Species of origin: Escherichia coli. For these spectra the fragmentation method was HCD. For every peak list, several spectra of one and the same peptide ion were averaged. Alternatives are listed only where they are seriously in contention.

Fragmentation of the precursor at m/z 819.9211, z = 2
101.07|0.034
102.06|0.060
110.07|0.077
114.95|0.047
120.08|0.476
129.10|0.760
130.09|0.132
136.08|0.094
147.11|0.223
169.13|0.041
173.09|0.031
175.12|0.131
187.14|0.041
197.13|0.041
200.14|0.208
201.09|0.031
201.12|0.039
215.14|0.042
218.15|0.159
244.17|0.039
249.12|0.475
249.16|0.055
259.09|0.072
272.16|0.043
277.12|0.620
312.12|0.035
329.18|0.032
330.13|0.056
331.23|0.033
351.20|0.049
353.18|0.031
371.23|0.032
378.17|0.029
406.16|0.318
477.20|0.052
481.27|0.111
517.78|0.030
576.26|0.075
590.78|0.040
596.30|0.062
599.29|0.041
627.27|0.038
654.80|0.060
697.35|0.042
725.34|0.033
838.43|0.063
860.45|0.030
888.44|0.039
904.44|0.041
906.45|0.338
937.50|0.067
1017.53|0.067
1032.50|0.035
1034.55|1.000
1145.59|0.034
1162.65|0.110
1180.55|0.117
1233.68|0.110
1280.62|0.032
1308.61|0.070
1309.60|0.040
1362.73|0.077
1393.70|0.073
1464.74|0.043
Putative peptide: FEEAKPVLEDQLAK with a sodium ion in place of a proton (+21.982 Da) (unlocalised) (prob. 0.99)
Organism: Escherichia coli
Assigned peaks:
mz,ion
1034.55,y9
129.10,y1-18
277.12,b2
120.08,Imm-F
249.12,a2
406.16,b3
147.11,y1
200.14,y2-18
218.15,y2
130.09,y1-17
1180.55,b10
1233.68,y11
1162.65,y10
1362.73,y12
576.26,internal PVLED(na)
259.09,internal EE
1308.61,b11
1017.53,y9-17
937.50,y8
838.43,y7
596.30,y5
102.06,Imm-E
654.80,b11^2
330.13,internal EEA
477.20,b4
169.13,internal PV-28
197.13,internal PV
590.78,b10^2
1309.60,b11 isotope
201.12,y2-17
312.12,internal EEA-18
101.07,Imm-Q
331.23,y3
725.34,y6
329.18,internal EAK
1280.62,a11
173.09,internal EA-28
201.09,internal EA
517.78,y9^2
378.17,a3